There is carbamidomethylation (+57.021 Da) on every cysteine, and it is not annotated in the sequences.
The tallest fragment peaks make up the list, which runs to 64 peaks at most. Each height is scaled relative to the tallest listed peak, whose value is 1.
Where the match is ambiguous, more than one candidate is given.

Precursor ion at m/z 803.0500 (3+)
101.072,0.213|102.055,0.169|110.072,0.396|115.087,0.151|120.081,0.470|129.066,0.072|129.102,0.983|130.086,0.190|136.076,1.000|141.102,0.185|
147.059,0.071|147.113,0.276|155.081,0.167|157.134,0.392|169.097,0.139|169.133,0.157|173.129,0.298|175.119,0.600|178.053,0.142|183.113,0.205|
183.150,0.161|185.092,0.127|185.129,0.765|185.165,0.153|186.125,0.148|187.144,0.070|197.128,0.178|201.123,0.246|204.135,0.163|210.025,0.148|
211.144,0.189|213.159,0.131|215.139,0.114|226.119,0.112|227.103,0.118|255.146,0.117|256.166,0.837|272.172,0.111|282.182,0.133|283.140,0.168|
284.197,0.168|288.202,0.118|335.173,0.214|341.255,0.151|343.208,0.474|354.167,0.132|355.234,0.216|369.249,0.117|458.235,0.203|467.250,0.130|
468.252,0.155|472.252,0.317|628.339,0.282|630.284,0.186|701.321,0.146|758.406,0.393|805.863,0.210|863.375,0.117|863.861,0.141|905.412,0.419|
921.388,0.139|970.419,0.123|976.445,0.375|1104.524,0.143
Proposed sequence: IAALVIDN[Deamidated]GSGMCKAGFAGDDAPR (0.99)
Chemical formula: C101H163N29O35S2 | Monoisotopic mass: 2406.1308 Da | Explained intensity: 38% | Bonds covered: 12 of 23 | From protein: Actin, cytoplasmic 2 (ACTG1, P63261) | Organism: Homo sapiens | Measured neutral mass: 2406.128 Da
What each peak is: 175.119 [y1]; 272.172 [y2]; 343.208 [y3]; 458.235 [y4]; 630.284 [y6]; 701.321 [y7]; 905.412 [y9]; 976.445 [y10]; 970.419 [y19^2]; 185.129 [b2]; 256.166 [b3]; 369.249 [b4]; 255.146 [y2-NH3]; 157.134 [a2]; 341.255 [a4]; 284.197 [internal ALV]; 355.234 [internal AALV]; 120.081 [immonium F]

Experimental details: The sample was taken from Homo sapiens. Conditions of this sample: material: peripheral blood mononuclear cells; treatment: inflammatory stimulation plus dexamethasone; extract: cytoplasmic proteins. Fragmentation was done with HCD.